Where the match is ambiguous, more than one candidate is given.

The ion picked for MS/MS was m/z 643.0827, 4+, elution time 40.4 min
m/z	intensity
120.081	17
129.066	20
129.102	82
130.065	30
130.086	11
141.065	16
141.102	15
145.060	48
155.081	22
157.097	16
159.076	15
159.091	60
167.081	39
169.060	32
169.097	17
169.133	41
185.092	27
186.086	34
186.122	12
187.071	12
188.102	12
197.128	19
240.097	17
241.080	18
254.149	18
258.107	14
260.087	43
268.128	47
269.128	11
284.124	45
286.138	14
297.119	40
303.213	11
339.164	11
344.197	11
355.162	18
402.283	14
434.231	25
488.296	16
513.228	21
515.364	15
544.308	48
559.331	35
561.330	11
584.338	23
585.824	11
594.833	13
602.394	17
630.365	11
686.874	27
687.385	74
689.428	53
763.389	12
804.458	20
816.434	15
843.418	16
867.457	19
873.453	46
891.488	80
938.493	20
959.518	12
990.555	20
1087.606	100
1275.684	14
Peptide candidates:
- SGDPGVKTTPADAPSTPVSDSSLVRK 99%
Formula: C108H181N31O41
Calculated monoisotopic mass: 2568.3031 Da
Error: -0.6 ppm
Bonds covered: 16 of 25
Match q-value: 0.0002
From protein: NADH dehydrogenase [ubiquinone] iron-sulfur protein 4, mitochondrial (ALT_4337, A0AAN5YRP0)
Precursor neutral mass: 2568.302 Da
Order not fixed by the main ion series: S1-G2, P4-V6, K7-T9, P10-A13, R25-K26
Assignments: 303.21 [y2], 402.28 [y3], 515.36 [y4], 602.39 [y5], 689.43 [y6], 804.46 [y7], 891.49 [y8], 990.56 [y9], 1087.61 [y10], 544.31 [y10(2+)], 594.83 [y11(2+)], 1275.68 [y12], 686.87 [y13(2+)], 145.06 [b2], 260.09 [b3], 513.23 [b6], 843.42 [b9], 129.10 [y1-H2O], 130.09 [y1-NH3], 585.82 [y11-H2O(2+)], 254.15 [int(PGV)], 258.11 [int(ADA)], 268.13 [int(PST-H2O)], 284.12 [int(PAD)], 286.14 [int(PST)], 355.16 [int(PADA)], 584.34 [int(PGVKTT)]
Probably mixed in: EGQEQNASGKEQEAKGQLQDWGEGAANRAK, charge 5, m/z 643.71; its peaks: 187.07 [b2], 488.30 [y4], 559.33 [y5], 630.37 [y6], 687.39 [y7], 816.43 [y8], 873.45 [y9]

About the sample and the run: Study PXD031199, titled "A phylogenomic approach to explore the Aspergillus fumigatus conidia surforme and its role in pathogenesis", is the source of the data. Trypsin shaving of 1e9 conidia for 5 min at 37 C, filtered, acidified, dried; nanoLC (C18, 90 min gradient) on Q Exactive HF, Top15 DDA, positive mode. The sample: material: conidial surface peptides (trypsin shaving); medium: potato dextrose agar. Digested with trypsin. Spectra from Q Exactive HF.